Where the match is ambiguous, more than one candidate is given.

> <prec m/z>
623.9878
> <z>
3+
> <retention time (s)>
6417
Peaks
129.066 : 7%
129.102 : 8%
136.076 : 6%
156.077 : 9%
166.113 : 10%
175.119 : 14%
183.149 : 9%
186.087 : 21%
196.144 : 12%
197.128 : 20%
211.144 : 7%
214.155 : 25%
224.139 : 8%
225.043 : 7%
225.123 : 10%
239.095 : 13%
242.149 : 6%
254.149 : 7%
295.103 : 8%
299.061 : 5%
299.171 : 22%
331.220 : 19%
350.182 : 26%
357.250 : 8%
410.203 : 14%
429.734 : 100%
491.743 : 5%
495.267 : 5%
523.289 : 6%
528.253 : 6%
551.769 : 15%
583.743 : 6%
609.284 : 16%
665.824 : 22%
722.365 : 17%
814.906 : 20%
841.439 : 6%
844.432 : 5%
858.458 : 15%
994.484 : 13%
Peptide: QLGQLLDEDPALMDRR
Conf.: 99%
Modified residues: none; Chemical formula: C78H132N24O27S; Calculated mass: 1868.9414 Da; Error: +0.1 ppm; Matched intensity: 68%; Bonds covered: 9 of 15; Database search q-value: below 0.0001; Residues the ladder does not order: Q1-L2, E8-D9, P10-D14
Labelled peaks:
y7++ 429.734
a2 214.155
b3 299.171
y11++ 665.824
internal GQ 186.087
y14++ 814.906
y2 331.220
y12++ 722.365
y10++ 609.284
y7 858.458
y9++ 551.769
y1 175.119
b4-NH3 410.203
b9-H2O 994.484
b2-NH3 225.123
y2++ 166.113
b2-H2O 224.139
y7-NH3 841.439
b2 242.149
b5-NH3 523.289

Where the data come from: Origin (species): Arabidopsis thaliana. Digest: trypsin. Instrument: Q Exactive Plus.